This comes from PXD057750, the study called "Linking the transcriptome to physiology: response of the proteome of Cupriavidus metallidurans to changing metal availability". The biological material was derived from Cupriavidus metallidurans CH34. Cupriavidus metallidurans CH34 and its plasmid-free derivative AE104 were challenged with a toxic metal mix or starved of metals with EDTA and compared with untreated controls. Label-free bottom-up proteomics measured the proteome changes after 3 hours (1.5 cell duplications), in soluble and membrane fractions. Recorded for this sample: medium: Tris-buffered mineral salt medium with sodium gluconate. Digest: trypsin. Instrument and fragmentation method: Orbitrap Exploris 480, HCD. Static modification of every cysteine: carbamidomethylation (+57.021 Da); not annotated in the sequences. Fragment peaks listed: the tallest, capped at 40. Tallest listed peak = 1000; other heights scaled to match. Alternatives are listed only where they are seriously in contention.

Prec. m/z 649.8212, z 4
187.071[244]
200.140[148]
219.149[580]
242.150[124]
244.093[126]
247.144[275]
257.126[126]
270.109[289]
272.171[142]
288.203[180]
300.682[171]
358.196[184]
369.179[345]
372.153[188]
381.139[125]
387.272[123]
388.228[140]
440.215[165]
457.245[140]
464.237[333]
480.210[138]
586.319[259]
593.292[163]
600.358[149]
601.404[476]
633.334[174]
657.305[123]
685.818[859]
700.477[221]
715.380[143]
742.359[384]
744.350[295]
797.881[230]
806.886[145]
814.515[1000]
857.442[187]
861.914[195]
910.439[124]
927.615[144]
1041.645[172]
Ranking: {"FVEPGDVIQQLGEQEPDDATRPR": "90%"}
Molecular formula: C111H174N32O40 | Monoisotopic mass: 2595.2565 Da | Mass error: -0.3 ppm | Backbone bonds with an ion: 10 of 22 | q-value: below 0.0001 | Taxon: Cupriavidus metallidurans | Measured neutral mass: 2595.256 Da
Fragment ions:
187.071[244] "int(GE)"
200.140[148] "unknown"
219.149[580] "a2"
242.150[124] "int(IQ)"
244.093[126] "unknown"
247.144[275] "b2"
257.126[126] "int(QQ)"
270.109[289] "int(PGD)"
272.171[142] "y2"
288.203[180] "unknown"
300.682[171] "y5++"
358.196[184] "y6++"
369.179[345] "int(PGDV)"
372.153[188] "unknown"
381.139[125] "unknown"
387.272[123] "unknown"
388.228[140] "unknown"
440.215[165] "unknown"
457.245[140] "unknown"
464.237[333] "y8++"
480.210[138] "unknown"
586.319[259] "unknown"
593.292[163] "unknown"
600.358[149] "y5"
601.404[476] "unknown"
633.334[174] "unknown"
657.305[123] "y11++"
685.818[859] "y12++"
700.477[221] "unknown"
715.380[143] "y6"
742.359[384] "y13++"
744.350[295] "b7"
797.881[230] "y14-NH3++"
806.886[145] "unknown"
814.515[1000] "unknown"
857.442[187] "b8"
861.914[195] "y15-NH3++"
910.439[124] "y8-NH3"
927.615[144] "unknown"
1041.645[172] "unknown"
Probably co-isolated: AGENINVTLVLR [z=2] - 288.203: y2; 372.153: b4; 387.272: y3; 601.404: y5; 700.477: y6; 814.515: y7; 1041.645: y9